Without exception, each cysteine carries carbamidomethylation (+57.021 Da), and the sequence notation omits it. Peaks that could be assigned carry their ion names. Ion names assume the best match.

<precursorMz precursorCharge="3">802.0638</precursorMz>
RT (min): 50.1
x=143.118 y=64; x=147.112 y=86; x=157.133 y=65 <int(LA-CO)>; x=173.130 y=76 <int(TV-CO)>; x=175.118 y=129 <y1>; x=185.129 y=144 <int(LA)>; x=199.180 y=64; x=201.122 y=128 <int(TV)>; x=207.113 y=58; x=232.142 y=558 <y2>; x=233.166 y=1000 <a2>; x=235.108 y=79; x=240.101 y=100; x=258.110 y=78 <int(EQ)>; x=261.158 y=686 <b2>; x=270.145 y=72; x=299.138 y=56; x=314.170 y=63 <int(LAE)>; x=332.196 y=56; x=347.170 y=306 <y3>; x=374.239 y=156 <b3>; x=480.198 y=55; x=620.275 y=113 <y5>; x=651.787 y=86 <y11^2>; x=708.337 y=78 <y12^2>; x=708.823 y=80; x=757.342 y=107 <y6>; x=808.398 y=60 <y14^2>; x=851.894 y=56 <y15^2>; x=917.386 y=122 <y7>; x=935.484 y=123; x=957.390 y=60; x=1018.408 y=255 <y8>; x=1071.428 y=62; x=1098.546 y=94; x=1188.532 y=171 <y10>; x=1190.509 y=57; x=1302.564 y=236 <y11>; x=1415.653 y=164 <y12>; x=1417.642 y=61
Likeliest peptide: FILAEQSTVINGITCHCIN(deam)GR [0.99]
Mods: deamidation on N19
Chemical formula: C102H166N30O33S2
Calculated mass: 2403.1675 Da
Matched intensity: 80%
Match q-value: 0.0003
Source protein: Mucin-6 (MUC6, Q6W4X9)
Location: 730-750
Organism: Homo sapiens
Stretches of unproven order: F1-I2, A4-Q6, T8-V9, G12-I13, C17-I18

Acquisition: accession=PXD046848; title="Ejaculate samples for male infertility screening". The analysed material came from Homo sapiens. The sample: material: seminal plasma; clinical group: healthy normozoospermic fertile. The protein sample was treated with trypsin for digestion. Mass spectrometer: Q Exactive HF.